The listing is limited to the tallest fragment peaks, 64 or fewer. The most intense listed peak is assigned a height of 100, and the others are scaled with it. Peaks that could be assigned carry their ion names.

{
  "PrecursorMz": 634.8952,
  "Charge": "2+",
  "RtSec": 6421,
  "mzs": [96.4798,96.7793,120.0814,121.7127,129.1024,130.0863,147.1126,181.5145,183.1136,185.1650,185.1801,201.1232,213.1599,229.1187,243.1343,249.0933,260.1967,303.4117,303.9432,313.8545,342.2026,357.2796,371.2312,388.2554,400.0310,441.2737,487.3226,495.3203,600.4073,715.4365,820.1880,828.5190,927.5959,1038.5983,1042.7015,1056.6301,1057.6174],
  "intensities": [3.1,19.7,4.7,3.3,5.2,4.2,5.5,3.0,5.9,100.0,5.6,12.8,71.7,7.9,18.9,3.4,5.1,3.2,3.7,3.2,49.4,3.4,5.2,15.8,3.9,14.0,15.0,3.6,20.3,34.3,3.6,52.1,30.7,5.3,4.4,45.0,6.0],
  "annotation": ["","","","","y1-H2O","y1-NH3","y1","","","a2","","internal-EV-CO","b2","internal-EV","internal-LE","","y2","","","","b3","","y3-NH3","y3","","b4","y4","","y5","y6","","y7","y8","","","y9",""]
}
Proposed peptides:
1) VLEVLDLVQLK 99%
Calculated monoisotopic mass: 1267.7751 Da
Protein: Cell division ATP-binding protein FtsE (ftsE, O34814)
Position in protein: 118-128
Neutral mass: 1267.776 Da
Order not fixed by the main ion series: V1-L2

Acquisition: Species listed for the study: Escherichia coli and Bacillus subtilis subsp. subtilis 6051-HGW. The sample: strain: ATCC 6051; material: cells; medium: Bacillus minimal medium with glucose; treatment: glucose-2-13C labeling; dose: 0% 13C2 glucose (natural abundance). Digestion of the proteins employed trypsin. Precursors were fragmented using HCD; instrument: Q Exactive Plus.